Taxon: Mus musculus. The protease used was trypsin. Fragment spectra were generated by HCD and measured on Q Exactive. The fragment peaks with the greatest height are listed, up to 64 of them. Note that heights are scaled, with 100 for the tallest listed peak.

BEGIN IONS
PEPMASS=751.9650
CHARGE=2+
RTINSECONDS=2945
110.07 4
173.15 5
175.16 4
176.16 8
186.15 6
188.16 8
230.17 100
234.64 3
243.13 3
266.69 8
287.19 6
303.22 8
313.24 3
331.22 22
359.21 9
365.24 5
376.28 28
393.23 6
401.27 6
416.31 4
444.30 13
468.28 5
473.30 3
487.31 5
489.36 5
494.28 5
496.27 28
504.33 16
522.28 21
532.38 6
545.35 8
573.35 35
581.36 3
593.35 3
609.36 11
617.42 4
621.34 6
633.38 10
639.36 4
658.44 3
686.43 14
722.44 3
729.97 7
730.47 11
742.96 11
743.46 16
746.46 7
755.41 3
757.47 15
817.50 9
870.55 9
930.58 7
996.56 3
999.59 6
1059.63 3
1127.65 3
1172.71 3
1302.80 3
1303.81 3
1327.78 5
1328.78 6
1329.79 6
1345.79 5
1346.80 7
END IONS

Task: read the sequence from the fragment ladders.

The neutral mass is 1501.915 Da for the 2+ precursor at m/z 751.9650.

y series, C-terminal residue first, counted from water plus a proton (19.018):
y1 376.28: +357.26 = K(+229.16)
y2 504.33: +128.05 = Q
y3 633.38: +129.05 = E
y4 746.46: +113.08 = L/I
y5 817.50: +71.04 = A
y6 930.58: +113.08 = L/I
y7 1059.63: +129.05 = E
y8 1172.71: +113.08 = L/I
Beyond the last y ion, up to the whole peptide (MH+): 330.21 = T with the terminal +229.16

b-ion ladder, read starting at the N-terminus, from a single proton (1.007):
b1 331.22: +330.21 = T with the terminal +229.16
b2 444.30: +113.08 = L/I
b3 573.35: +129.05 = E
b4 686.43: +113.08 = L/I
b5 757.47: +71.04 = A
b6 870.55: +113.08 = L/I
b7 999.59: +129.04 = E
b8 1127.65: +128.06 = Q
Difference between MH+ less water and the last b ion: 357.26 = K(+229.16)

Sequence matched: [TMT6plex]-TLEIALEQK[TMT6plex] (theoretical mass 1501.912 Da). Telling L from I takes more than these masses.

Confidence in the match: near certain, 99%
Peaks accounted for:
230.17 tag ion
573.35 b3
376.28 y1
331.22 b1
743.46 p-H2O 2+ M+1
504.33 y2
757.47 b5
686.43 b4
444.30 b2
742.96 p-H2O 2+
633.38 y3
870.55 b6
817.50 y5
303.22 a1
545.35 a3
746.46 y4
930.58 y6
999.59 b7
487.31 y2-NH3
416.31 a2
243.13 internal LE
1059.63 y7
1172.71 y8
658.44 a4
1127.65 b8